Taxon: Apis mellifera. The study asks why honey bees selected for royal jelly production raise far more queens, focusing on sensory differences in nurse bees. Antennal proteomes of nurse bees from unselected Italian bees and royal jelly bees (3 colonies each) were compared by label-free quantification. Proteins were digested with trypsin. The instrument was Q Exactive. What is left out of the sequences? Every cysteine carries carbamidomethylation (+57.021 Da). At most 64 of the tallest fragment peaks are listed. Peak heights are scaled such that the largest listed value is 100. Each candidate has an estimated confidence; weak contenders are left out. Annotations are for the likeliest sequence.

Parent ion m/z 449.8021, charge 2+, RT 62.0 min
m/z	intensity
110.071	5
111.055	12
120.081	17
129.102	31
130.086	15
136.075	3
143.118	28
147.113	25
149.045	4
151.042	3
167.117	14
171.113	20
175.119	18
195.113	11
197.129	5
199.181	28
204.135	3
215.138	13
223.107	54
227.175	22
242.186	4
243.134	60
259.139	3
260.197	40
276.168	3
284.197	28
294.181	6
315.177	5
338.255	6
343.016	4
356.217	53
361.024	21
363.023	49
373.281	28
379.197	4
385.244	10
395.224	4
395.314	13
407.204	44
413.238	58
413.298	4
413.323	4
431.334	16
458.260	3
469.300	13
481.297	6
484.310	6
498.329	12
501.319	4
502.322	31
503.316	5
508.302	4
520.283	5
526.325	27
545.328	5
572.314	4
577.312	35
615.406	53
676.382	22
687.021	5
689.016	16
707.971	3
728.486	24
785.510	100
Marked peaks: {"785.510": "y7", "413.238": "internal-GIIE", "356.217": "internal-IIE", "615.406": "y5", "260.197": "y2", "129.102": "y1-H2O", "502.322": "y4", "373.281": "y3", "284.197": "b3", "143.118": "a2", "526.325": "b5", "147.113": "y1", "728.486": "y6", "171.113": "b2", "130.086": "y1-NH3", "469.300": "internal-IIEI", "498.329": "a5", "484.310": "y4-H2O", "242.186": "y2-H2O"}
Hits: {"LGIIEILK": "fairly high, 95%"}
Modified residues: none
Molecular formula: C43H79N9O11
Theoretical neutral mass: 897.5899 Da
Mass error: -0.3 ppm
Measured neutral mass: 897.590 Da
Order not shown by the fragments: none